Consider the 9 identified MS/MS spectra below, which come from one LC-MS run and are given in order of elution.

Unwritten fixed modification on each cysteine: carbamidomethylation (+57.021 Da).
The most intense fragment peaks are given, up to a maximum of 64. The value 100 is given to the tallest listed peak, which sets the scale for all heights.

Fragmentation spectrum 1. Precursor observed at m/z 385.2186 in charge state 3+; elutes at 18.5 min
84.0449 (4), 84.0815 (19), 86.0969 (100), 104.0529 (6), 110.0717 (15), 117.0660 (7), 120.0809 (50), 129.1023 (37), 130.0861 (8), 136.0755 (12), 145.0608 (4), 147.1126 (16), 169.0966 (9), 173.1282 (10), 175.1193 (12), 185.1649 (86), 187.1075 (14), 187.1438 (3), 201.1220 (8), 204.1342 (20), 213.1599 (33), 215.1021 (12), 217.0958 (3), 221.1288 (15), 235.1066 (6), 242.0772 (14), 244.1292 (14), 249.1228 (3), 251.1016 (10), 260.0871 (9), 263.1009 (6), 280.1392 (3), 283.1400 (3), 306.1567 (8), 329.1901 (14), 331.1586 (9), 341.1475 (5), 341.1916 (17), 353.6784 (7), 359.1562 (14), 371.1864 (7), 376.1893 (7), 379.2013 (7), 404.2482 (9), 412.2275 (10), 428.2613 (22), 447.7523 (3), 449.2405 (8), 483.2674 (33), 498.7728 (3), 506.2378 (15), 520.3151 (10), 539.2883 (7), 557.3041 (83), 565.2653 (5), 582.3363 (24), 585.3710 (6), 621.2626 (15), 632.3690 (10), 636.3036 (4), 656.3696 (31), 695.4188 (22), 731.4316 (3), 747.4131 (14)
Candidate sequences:
1) VDSGVLVAAHGK with an M+1 precursor (very high, 99%)
Protein's organism: Psylliodes chrysocephalus
Precursor neutral mass: 1152.634 Da (M+1 peak)
Fragment assignments:
- 84.0815: Imm-K-17
- 86.0969: Imm-L/I
- 110.0717: Imm-H
- 129.1023: y1-18
- 130.0861: y1-17
- 147.1126: y1
- 187.1075: a2
- 204.1342: y2
- 215.1021: b2
- 242.0772: internal DSG-18
- 244.1292: internal SGV
- 260.0871: internal DSG
- 280.1392: internal AAH
- 331.1586: a4
- 341.1475: b4-18
- 341.1916: y3
- 359.1562: b4
- 412.2275: y4
- 483.2674: y5
- 582.3363: y6
- 695.4188: y7

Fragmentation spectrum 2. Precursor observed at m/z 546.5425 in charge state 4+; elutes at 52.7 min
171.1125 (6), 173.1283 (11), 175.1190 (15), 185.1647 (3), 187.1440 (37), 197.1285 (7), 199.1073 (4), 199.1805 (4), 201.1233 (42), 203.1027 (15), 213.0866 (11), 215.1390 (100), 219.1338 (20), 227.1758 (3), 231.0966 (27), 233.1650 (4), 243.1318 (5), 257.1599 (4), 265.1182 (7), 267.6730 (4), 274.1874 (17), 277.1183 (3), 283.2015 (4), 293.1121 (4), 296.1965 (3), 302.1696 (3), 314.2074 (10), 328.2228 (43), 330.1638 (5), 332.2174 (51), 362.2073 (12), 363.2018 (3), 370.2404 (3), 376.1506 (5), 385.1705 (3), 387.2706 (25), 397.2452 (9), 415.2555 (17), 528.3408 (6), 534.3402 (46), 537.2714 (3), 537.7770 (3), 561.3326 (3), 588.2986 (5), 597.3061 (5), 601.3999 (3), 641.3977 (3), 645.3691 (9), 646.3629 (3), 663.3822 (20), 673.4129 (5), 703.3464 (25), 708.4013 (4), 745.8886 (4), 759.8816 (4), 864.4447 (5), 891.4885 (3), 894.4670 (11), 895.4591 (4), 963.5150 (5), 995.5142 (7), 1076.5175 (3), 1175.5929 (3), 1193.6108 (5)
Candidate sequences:
1) TEVSKDKLEYPDIEFLVR with an M+2 precursor (very high, 99%)
Protein's organism: Psylliodes chrysocephalus
Precursor neutral mass: 2182.141 Da (M+2 peak)
Fragment assignments:
- 175.1190: y1
- 203.1027: a2
- 213.0866: b2-18
- 231.0966: b2
- 257.1599: y2-17
- 267.6730: y4^2
- 274.1874: y2
- 302.1696: a3
- 330.1638: b3
- 370.2404: y3-17
- 376.1506: internal YPD
- 387.2706: y3
- 534.3402: y4
- 588.2986: b10-18^2
- 597.3061: b10^2
- 645.3691: y5-18
- 646.3629: y5-17
- 663.3822: y5
- 703.3464: b12^2
- 759.8816: b13^2
- 891.4885: y7
- 995.5142: b17-17^2
- 1175.5929: b10-18
- 1193.6108: b10

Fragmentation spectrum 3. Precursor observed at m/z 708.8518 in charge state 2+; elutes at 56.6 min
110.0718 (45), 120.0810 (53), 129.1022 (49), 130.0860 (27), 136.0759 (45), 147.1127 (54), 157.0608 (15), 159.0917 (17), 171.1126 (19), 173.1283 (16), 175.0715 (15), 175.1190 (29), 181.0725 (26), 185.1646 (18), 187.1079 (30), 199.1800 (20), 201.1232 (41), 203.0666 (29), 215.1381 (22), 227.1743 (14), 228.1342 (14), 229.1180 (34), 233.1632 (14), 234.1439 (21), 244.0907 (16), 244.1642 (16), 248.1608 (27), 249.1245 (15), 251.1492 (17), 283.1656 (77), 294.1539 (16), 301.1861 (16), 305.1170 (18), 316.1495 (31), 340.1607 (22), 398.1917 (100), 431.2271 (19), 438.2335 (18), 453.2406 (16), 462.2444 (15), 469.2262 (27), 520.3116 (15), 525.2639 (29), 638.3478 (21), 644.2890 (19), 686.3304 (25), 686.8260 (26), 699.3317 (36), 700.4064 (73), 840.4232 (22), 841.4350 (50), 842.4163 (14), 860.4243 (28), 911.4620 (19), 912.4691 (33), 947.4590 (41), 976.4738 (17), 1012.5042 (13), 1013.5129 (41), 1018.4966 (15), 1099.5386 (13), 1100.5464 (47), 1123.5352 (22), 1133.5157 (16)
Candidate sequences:
1) SDLSTAMALSGFSK with an M+2 precursor (very high, 99%)
Protein's organism: Psylliodes chrysocephalus
Precursor neutral mass: 1415.689 Da (M+2 peak)
Fragment assignments:
- 120.0810: Imm-F
- 129.1022: y1-18
- 130.0860: y1-17
- 147.1127: y1
- 175.0715: a2
- 203.0666: b2
- 234.1439: y2
- 316.1495: b3
- 438.2335: y4
- 525.2639: y5
- 638.3478: y6
- 699.3317: precursor-17^2
- 840.4232: y8
- 911.4620: y9
- 912.4691: y9 13C
- 1012.5042: y10
- 1013.5129: y10 13C
- 1099.5386: y11
- 1100.5464: y11 13C

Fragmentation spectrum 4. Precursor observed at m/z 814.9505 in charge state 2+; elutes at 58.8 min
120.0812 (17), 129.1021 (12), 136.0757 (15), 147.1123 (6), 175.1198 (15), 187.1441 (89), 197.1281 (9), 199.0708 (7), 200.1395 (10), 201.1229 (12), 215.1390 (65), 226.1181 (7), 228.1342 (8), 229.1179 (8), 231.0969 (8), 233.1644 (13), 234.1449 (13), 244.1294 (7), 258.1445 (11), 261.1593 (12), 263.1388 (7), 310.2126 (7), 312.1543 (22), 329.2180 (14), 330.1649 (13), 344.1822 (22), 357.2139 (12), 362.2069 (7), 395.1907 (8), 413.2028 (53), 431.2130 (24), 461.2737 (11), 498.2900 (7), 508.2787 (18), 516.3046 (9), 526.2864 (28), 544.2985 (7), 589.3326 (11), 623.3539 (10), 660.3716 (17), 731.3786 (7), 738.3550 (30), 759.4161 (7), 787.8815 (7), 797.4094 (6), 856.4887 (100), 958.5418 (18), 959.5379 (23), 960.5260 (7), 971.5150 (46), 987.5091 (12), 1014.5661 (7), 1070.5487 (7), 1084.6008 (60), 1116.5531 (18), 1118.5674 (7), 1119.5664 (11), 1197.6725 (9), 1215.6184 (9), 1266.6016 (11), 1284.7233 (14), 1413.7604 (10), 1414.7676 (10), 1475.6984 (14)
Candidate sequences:
1) TIESILDPVAQQVSK with an M+1 precursor (very high, 99%)
Protein's organism: Psylliodes chrysocephalus
Precursor neutral mass: 1627.886 Da (M+1 peak)
Fragment assignments:
- 129.1021: y1-18
- 147.1123: y1
- 187.1441: a2
- 197.1281: b2-18
- 200.1395: internal QV-28
- 201.1229: internal SI
- 215.1390: b2
- 228.1342: internal QV
- 229.1179: internal LD
- 234.1449: y2
- 312.1543: internal DPV
- 330.1649: internal IES
- 344.1822: b3
- 413.2028: b4-18
- 431.2130: b4
- 461.2737: y4
- 516.3046: a5
- 526.2864: b5-18
- 544.2985: b5
- 589.3326: y5
- 623.3539: internal PVAQQV
- 660.3716: y6
- 856.4887: y8
- 971.5150: y9
- 1084.6008: y10
- 1197.6725: y11
- 1284.7233: y12
- 1413.7604: y13
- 1414.7676: y13 13C

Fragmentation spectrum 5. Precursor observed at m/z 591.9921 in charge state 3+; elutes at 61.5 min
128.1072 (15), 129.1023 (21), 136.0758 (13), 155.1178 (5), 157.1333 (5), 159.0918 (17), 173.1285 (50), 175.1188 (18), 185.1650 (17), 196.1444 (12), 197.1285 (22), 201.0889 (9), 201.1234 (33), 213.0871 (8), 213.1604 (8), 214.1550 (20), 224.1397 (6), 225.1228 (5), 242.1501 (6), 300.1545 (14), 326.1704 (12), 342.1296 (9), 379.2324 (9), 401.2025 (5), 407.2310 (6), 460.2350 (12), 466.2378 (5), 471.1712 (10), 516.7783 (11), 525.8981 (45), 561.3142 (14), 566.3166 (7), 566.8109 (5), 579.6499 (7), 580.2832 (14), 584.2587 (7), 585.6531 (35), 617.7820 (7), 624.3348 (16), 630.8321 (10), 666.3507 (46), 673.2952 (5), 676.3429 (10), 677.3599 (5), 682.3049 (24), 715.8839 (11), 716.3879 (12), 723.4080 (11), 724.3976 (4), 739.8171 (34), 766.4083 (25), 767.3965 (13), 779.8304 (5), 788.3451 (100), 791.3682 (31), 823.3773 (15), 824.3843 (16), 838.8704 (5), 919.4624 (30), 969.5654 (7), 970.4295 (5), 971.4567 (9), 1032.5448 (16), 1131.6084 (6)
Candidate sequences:
1) QLTVAEVIKDDSWLR with an M+1 precursor (very high, 99%)
Protein's organism: Psylliodes chrysocephalus
Precursor neutral mass: 1772.954 Da (M+1 peak)
Fragment assignments:
- 159.0918: Imm-W
- 175.1188: y1
- 214.1550: a2
- 224.1397: b2-18
- 225.1228: b2-17
- 242.1501: b2
- 300.1545: internal VAE
- 326.1704: b3-17
- 401.2025: internal TVAE
- 460.2350: y7^2
- 516.7783: y8^2
- 561.3142: y4
- 566.3166: y9^2
- 585.6531: precursor-18^3
- 624.3348: b6-18
- 630.8321: y10^2
- 666.3507: y11^2
- 676.3429: y5
- 715.8839: y12^2
- 716.3879: y12^2 13C
- 723.4080: b7-18
- 766.4083: y13^2
- 791.3682: y6
- 919.4624: y7
- 1032.5448: y8
- 1131.6084: y9

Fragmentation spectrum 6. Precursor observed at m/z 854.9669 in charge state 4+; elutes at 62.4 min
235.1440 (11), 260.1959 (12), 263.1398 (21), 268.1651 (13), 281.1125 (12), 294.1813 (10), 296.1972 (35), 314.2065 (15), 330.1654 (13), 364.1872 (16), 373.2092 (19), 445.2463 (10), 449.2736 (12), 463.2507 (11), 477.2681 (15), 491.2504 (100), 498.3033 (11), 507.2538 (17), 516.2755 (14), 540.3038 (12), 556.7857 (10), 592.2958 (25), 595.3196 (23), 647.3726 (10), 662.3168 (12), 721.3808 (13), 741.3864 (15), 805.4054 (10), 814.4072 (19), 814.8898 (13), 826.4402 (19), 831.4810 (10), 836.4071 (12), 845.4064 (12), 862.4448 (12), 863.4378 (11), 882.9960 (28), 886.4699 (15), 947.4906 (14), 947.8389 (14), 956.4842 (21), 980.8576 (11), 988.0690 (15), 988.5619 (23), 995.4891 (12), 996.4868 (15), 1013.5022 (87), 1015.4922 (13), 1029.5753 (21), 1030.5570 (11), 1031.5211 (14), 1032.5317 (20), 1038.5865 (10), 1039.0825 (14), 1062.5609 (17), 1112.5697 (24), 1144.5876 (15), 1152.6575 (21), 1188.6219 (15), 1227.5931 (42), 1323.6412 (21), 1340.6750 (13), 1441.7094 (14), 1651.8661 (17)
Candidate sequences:
1) LSLYVALAGIKPHQCLPITIDVGTNNETHLK with an M+1 precursor (very high, 99%)
Protein's organism: Psylliodes chrysocephalus
Precursor neutral mass: 3415.838 Da (M+1 peak)
Fragment assignments:
- 235.1440: internal YV-28
- 260.1959: y2
- 263.1398: internal YV
- 296.1972: b3-18
- 314.2065: b3
- 330.1654: internal TID
- 364.1872: internal SLY
- 449.2736: a4
- 463.2507: internal SLYV
- 477.2681: b4
- 498.3033: y4
- 507.2538: y9^2
- 540.3038: internal PITID
- 556.7857: y10^2
- 647.3726: b6
- 721.3808: y13^2
- 741.3864: y6
- 826.4402: b15^2
- 831.4810: b8
- 862.4448: y23^3
- 882.9960: b16^2
- 947.4906: y26^3
- 956.4842: y8
- 988.0690: b18^2
- 988.5619: b18^2 13C
- 995.4891: y9-18
- 996.4868: y9-17
- 1013.5022: y9
- 1029.5753: b19-18^2
- 1038.5865: b19^2
- 1039.0825: b19^2 13C
- 1112.5697: y10
- 1152.6575: b21^2
- 1227.5931: y11
- 1323.6412: y12-17
- 1340.6750: y12
- 1441.7094: y13
- 1651.8661: b15

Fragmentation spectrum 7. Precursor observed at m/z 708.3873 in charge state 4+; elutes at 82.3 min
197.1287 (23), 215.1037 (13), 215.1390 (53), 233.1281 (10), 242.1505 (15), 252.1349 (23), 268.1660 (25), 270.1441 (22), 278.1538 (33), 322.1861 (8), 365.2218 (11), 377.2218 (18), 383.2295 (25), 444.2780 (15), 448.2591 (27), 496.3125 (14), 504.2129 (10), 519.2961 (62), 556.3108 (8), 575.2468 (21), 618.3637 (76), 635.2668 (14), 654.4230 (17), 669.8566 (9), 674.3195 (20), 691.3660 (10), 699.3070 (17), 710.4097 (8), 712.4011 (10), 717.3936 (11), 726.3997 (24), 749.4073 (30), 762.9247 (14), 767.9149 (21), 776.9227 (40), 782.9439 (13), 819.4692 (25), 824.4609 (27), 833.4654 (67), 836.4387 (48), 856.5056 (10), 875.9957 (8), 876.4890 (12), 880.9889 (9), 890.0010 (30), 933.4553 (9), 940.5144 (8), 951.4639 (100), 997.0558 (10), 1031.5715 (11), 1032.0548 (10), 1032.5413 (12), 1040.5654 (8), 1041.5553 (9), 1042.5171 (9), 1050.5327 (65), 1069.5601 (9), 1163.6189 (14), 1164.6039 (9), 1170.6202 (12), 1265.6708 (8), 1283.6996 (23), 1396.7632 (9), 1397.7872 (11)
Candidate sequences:
1) LTAYELVHDKIPATLIVDSMVAAVMK with an M+2 precursor (very high, 99%)
Protein's organism: Psylliodes chrysocephalus
Precursor neutral mass: 2829.520 Da (M+2 peak)
Fragment assignments:
- 197.1287: b2-18
- 215.1037: internal VD
- 215.1390: b2
- 242.1505: internal VAA
- 252.1349: internal PAT-18
- 268.1660: b3-18
- 270.1441: internal PAT
- 278.1538: y2
- 377.2218: y3
- 383.2295: internal IPAT
- 448.2591: y4
- 496.3125: internal PATLI
- 519.2961: y5
- 618.3637: y6
- 691.3660: b6
- 717.3936: b13-18^2
- 726.3997: b13^2
- 749.4073: y7
- 767.9149: b14-18^2
- 776.9227: b14^2
- 824.4609: b15-18^2
- 833.4654: b15^2
- 836.4387: y8
- 890.0010: b16^2
- 933.4553: y9-18
- 951.4639: y9
- 997.0558: b18^2
- 1031.5715: b19-18^2
- 1032.0548: b19-17^2
- 1040.5654: b19^2
- 1042.5171: b9
- 1050.5327: y10
- 1163.6189: y11
- 1170.6202: b10
- 1283.6996: b11

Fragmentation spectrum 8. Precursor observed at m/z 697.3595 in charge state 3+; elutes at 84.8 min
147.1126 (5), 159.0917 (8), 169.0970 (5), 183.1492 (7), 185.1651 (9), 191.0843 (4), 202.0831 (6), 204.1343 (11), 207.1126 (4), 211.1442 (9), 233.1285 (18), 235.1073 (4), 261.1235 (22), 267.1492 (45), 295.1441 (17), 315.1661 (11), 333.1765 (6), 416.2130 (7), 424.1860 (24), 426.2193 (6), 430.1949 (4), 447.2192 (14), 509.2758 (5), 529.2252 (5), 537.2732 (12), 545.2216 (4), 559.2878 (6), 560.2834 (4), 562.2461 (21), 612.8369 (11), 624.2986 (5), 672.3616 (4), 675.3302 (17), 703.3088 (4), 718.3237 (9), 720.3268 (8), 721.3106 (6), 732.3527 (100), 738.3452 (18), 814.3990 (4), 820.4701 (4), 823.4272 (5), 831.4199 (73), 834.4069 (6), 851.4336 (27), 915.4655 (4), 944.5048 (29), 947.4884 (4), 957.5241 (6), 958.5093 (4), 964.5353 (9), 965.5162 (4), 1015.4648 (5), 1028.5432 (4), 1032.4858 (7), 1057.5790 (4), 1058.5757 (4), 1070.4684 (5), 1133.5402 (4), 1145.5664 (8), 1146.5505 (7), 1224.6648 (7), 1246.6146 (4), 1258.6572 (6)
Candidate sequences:
1) FFPYYISNILVGLDNEGK with an M+1 precursor (very high, 99%)
Protein's organism: Psylliodes chrysocephalus
Precursor neutral mass: 2089.057 Da (M+1 peak)
Fragment assignments:
- 147.1126: y1
- 202.0831: internal SN
- 204.1343: y2
- 233.1285: internal PY-28
- 261.1235: internal PY
- 267.1492: a2
- 295.1441: b2
- 315.1661: y3-18
- 333.1765: y3
- 416.2130: y8^2
- 424.1860: internal PYY
- 430.1949: y4-17
- 447.2192: y4
- 537.2732: internal PYYI
- 545.2216: y5-17
- 562.2461: y5
- 624.2986: internal PYYIS
- 675.3302: y6
- 718.3237: b5
- 732.3527: y7
- 738.3452: internal PYYISN
- 814.3990: y8-17
- 944.5048: y9
- 1015.4648: b8-17
- 1032.4858: b8
- 1057.5790: y10
- 1058.5757: y10 13C
- 1145.5664: b9
- 1258.6572: b10

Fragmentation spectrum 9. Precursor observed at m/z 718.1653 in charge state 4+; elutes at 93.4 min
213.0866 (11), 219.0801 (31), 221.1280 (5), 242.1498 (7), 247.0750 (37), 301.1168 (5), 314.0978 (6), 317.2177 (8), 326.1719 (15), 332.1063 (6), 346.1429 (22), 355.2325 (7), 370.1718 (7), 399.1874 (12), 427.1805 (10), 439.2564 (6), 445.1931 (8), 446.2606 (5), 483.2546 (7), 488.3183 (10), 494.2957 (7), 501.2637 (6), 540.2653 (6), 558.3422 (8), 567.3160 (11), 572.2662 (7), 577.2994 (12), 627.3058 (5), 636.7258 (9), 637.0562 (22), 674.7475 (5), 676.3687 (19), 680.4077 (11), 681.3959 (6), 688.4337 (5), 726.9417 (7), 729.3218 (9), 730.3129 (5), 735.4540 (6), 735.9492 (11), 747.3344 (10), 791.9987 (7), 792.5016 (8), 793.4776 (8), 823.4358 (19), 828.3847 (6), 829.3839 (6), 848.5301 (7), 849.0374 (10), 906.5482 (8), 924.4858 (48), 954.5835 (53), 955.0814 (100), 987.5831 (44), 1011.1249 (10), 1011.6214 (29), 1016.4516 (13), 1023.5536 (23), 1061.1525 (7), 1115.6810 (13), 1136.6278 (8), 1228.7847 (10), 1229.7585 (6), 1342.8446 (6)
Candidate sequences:
1) DMVLSNSVLPDLLQLIKPTTSLSLLR with an M+3 precursor (high, 90%)
2) DMVLSNSVLPDLLQ(+0.98)LIKPTTSLSLLR with an M+2 precursor (very low, 5%)
The 1 Da shift has two readings: isotope or deamidation.
Protein's organism: Psylliodes chrysocephalus
Precursor neutral mass: 2868.632 Da (M+3 peak)
Fragment assignments (top candidate):
- 219.0801: a2
- 247.0750: b2
- 326.1719: internal LPD
- 346.1429: b3
- 355.2325: internal LLQ
- 439.2564: internal LPDL
- 488.3183: y4
- 494.2957: y9^2
- 558.3422: y10^2
- 567.3160: internal PDLLQ
- 636.7258: y17^3
- 637.0562: y17^3 13C
- 688.4337: y6
- 726.9417: y13-17^2
- 729.3218: b7-18
- 730.3129: b7-17
- 735.4540: y13^2
- 735.9492: y13^2 13C
- 747.3344: b7
- 791.9987: y14^2
- 792.5016: y14^2 13C
- 828.3847: b8-18
- 829.3839: b8-17
- 848.5301: y15^2
- 849.0374: y15^2 13C
- 954.5835: y17^2
- 955.0814: y17^2 13C
- 987.5831: y9
- 1011.1249: y18^2
- 1011.6214: y18^2 13C
- 1115.6810: y10

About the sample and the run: Organism of origin: Psylliodes chrysocephalus. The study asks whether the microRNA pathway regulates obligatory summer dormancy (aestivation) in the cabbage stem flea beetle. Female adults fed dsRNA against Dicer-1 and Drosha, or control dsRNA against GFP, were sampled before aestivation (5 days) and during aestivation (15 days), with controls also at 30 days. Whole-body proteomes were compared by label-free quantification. Whole bodies of four females pooled, urea/thiourea extraction, chloroform/methanol precipitation, trypsin digestion in RapiGest, C18 StageTip cleanup; nano-LC reversed phase on Q Exactive HF, data-dependent top-10 HCD, label-free quantification in MaxQuant. Sample details: material: whole body, adult females (pool of 4). Enzymatic digestion was performed using trypsin. Fragmentation: HCD.